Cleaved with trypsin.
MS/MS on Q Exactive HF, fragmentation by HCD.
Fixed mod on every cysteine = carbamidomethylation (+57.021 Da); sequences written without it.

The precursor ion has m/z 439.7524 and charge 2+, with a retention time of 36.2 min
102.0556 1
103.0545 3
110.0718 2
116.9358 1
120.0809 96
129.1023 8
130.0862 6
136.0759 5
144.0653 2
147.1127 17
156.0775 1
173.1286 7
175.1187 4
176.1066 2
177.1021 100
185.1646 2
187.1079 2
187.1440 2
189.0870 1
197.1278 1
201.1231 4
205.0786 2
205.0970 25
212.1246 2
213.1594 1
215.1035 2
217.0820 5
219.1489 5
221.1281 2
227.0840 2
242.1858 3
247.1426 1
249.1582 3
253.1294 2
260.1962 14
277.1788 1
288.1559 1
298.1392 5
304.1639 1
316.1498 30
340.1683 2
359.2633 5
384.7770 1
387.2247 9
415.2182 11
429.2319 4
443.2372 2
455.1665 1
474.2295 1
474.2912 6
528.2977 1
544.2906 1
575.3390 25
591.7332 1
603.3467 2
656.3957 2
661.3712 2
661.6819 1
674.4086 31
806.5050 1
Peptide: GFVTDVIK [very strong]
Calculated mass: 877.4909 Da; Mass error: -0.8 ppm; Matched intensity: 86%; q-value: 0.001
Labelled peaks:
| m/z | ion |
|---|---|
| 147.1127 | y1 |
| 260.1962 | y2 |
| 359.2633 | y3 |
| 474.2912 | y4 |
| 575.3390 | y5 |
| 674.4086 | y6 |
| 205.0970 | b2 |
| 304.1639 | b3 |
| 129.1023 | y1-H2O |
| 130.0862 | y1-NH3 |
| 242.1858 | y2-H2O |
| 656.3957 | y6-H2O |
| 177.1021 | a2 |
| 173.1286 | internal-VT-CO |
| 185.1646 | internal-VI-CO |
| 187.1079 | internal-DV-CO |
| 189.0870 | internal-TD-CO |
| 201.1231 | internal-VT |
| 213.1594 | internal-VI |
| 215.1035 | internal-DV |
| 217.0820 | internal-TD |
| 219.1489 | internal-FV-CO |
| 247.1426 | internal-FV |
| 298.1392 | internal-VTD-H2O |
| 316.1498 | internal-VTD |
| 415.2182 | internal-VTDV |
| 429.2319 | internal-TDVI |
| 120.0809 | F immonium |